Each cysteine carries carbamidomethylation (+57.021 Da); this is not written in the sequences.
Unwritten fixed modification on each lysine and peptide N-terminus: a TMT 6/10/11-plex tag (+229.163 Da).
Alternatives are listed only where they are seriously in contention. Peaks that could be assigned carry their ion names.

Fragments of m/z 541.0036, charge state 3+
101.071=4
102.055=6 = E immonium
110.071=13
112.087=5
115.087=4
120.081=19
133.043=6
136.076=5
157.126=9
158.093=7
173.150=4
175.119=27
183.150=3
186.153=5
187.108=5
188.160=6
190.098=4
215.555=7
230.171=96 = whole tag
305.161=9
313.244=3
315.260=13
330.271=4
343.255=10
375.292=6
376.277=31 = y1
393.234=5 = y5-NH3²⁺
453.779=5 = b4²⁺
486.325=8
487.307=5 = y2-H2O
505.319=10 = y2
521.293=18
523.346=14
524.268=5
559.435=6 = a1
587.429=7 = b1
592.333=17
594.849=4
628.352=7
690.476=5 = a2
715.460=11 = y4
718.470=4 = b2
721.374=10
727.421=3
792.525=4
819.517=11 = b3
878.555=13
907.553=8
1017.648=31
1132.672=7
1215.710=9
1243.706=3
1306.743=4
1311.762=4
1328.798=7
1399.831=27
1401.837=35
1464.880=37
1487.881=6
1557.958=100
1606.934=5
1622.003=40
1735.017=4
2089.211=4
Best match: KMTSPLEK, probability 90%
Modified residues: only the fixed ones
Formula: C64[13C]12H132N13[15N]3O19S
Theoretical neutral mass: 1619.9889 Da
Precursor error: +0.0 ppm
Matched intensity: 25%
Bonds covered: 6 of 7
Taxon: Homo sapiens

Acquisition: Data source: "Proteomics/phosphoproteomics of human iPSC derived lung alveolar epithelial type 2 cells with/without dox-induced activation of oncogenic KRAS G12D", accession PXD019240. Sample: Homo sapiens. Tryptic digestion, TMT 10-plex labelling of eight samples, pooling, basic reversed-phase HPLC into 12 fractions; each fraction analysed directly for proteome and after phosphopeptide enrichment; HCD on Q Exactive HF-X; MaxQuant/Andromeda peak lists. Conditions of this sample: strain: iPSC line with NKX2-1 GFP and SFTPC tdTomato reporters; material: iPSC-derived alveolar epithelial type 2 cells; genotype: doxycycline-inducible KRAS G12D in AAVS1; extract: whole proteome; tmt mix: doxycycline vs vehicle. For digestion, trypsin was used. Acquisition was done on Q Exactive HF-X. These are deconvoluted peaks, so an ion of higher charge, the precursor included, can appear at its 1+ m/z.